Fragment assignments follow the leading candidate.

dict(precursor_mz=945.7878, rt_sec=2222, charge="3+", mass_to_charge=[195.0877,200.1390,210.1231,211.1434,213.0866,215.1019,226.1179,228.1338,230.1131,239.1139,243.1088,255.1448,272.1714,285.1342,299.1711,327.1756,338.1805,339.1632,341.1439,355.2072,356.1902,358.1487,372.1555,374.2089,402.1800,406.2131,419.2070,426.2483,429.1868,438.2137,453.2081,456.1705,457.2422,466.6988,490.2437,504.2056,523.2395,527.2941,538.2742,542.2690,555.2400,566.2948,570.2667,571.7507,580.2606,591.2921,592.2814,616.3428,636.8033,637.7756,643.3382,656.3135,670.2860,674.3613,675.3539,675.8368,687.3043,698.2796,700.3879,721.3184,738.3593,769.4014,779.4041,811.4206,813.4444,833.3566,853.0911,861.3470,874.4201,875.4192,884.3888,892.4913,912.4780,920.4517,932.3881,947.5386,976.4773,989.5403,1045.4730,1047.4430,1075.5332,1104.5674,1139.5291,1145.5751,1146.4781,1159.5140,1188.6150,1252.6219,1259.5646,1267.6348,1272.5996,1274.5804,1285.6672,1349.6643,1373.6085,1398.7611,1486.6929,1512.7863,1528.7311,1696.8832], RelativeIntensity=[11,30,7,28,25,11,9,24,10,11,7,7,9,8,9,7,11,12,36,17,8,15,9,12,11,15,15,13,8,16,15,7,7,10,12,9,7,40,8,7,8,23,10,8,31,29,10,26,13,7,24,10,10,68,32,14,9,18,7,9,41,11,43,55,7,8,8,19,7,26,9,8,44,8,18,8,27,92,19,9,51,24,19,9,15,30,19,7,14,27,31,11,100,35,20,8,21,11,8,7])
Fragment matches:
mz,ion
1285.6672,y11-CH4SO
674.3613,y6-CH4SO
811.4206,y7-CH4SO
1075.5332,y9-CH4SO
738.3593,y6
527.2941,y5-CH4SO
1349.6643,y11
591.2921,y5
875.4192,y7
1486.6929,b13
1373.6085,b12
1188.6150,y10-CH4SO
1139.5291,y9
355.2072,y3-CH4SO
438.2137,y7++
419.2070,y3
1146.4781,b10
406.2131,y7-CH4SO++
1259.5646,b11
426.2483,y4-CH4SO
490.2437,y4
215.1019,b2
402.1800,y3-NH3
1512.7863,y13-CH4SO
570.2667,y9++
687.3043,b12++
555.2400,b5
1252.6219,y10
874.4201,y22+++
Assignment: VDPDQYGHYALNLPIYTHFTAPM[+15.9949]R
Probability: 0.98
Modified residues: oxidation on M23; Precursor error: -2.5 ppm; Intensity explained: 39%; Cleavages seen: 13 of 23; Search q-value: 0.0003; Organism: Saccharomyces cerevisiae; Observed mass: 2834.342 Da; Stretches of unproven order: V1-D2, P3-Q5, Y6-A10, Y16-T17, P22-R24

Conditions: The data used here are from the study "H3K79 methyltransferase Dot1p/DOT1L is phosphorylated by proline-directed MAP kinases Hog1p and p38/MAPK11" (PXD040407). Material from Saccharomyces cerevisiae was analysed. Digestion enzyme: trypsin. Instrument | Q Exactive HF.